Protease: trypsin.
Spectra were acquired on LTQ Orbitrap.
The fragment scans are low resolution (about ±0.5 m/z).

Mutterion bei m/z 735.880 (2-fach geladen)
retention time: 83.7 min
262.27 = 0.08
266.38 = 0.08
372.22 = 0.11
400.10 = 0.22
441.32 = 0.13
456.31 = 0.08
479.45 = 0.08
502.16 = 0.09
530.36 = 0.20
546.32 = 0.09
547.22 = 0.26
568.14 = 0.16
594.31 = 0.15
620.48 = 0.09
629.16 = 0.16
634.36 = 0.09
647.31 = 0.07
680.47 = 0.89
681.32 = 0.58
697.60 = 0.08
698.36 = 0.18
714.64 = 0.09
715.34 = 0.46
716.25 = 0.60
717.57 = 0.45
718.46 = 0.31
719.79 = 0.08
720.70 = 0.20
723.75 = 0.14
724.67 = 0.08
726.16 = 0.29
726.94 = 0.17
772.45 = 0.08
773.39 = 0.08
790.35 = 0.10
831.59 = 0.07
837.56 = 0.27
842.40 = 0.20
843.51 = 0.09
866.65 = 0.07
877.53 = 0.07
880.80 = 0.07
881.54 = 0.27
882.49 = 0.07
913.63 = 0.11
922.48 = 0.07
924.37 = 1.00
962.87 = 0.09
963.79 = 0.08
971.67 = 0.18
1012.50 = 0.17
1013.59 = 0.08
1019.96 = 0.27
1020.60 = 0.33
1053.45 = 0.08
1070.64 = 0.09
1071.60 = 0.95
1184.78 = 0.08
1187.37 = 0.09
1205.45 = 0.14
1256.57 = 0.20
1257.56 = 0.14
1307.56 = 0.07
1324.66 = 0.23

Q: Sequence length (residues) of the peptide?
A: Number of residues: 14.

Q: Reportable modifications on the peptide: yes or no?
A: Yes, it has a heavy SILAC label on K14.

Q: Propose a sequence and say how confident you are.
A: {"GDNIFSVGSDNVLK[+6.0201]": "very strong, 99%"}

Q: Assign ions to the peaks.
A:
266.38: y2
479.45: y4
594.31: y5
837.56: y8
924.37: y9
1071.60: y10
1184.78: y11
400.10: b4
547.22: b5
634.36: b6
790.35: b8
877.53: b9
1205.45: b12
1053.45: y10-18
530.36: b5-17
715.34: b7-18
716.25: b7-17
772.45: b8-18
773.39: b8-17
1187.37: b12-18
372.22: a4

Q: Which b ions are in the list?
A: b4, b5, b6, b8, b9 and b12.